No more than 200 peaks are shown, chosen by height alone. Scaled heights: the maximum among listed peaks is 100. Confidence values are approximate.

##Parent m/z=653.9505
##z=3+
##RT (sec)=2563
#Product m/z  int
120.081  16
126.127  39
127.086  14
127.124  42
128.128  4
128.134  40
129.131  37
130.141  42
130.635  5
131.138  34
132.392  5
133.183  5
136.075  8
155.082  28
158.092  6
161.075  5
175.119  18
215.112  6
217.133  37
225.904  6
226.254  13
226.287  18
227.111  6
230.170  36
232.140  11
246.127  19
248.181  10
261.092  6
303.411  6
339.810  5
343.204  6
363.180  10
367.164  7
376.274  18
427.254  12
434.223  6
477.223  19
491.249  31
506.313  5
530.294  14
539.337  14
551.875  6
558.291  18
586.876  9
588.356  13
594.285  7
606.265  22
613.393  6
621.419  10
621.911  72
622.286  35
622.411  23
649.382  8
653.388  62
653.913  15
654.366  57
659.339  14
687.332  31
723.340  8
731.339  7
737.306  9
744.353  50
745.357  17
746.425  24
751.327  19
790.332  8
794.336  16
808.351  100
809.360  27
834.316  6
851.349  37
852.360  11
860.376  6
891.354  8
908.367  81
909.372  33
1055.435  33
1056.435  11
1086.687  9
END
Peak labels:
- y1, 175.12
- y2, 232.14
- y3, 363.18
- y4, 477.22
- y5, 606.27
- y6, 737.31
- y8, 851.35
- y9, 908.37
- y10, 1055.44
- b2, 434.22
- b3, 491.25
- b4, 622.29
- b5, 751.33
- b6, 808.35
- y1-NH3, 158.09
- y2-NH3, 215.11
- y8-NH3, 834.32
- b4-CH4SO, 558.29
- b5-CH4SO, 687.33
- b6-CH4SO, 744.35
- b6-H2O, 790.33
- a5, 723.34
- internal GP-CO, 127.09
- internal GP, 155.08
- internal ME, 261.09
- immonium F, 120.08
- cleaved tag, 230.17
- reporter ion, 126.13
- reporter ion, 127.12
- reporter ion, 128.13
- reporter ion, 128.13
- reporter ion, 129.13
- reporter ion, 130.14
- reporter ion, 131.14
- b6-CH4SO+i, 745.36
- b6+i, 809.36
- y8+i, 852.36
- y9+i, 909.37
- y10+i, 1056.44
Leading candidate: [TMT6plex]-M[Oxidation]GGMEGPFGGGMENMGR - high
Mods: a TMT 6/10/11-plex tag on the N-terminus and oxidation on M1
Elemental formula: C76[13C]4H127N22[15N]O26S4
Explained intensity: 63%
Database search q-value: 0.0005
Protein match: Heterogeneous nuclear ribonucleoprotein M (HNRNPM, P52272)
Location: 346-362
Protein's organism: Homo sapiens
Measured neutral mass: 1958.830 Da
Residues whose order the peaks leave open: M1-G2

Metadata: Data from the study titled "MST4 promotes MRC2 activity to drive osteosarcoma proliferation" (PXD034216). Species sampled: Homo sapiens. Sample conditions: strain: SaOS-2; material: osteosarcoma cells; tmt mix: MST4 overexpression and empty vector control, three replicates each. Proteins were cut into peptides with trypsin. These are HCD spectra acquired on Orbitrap Fusion.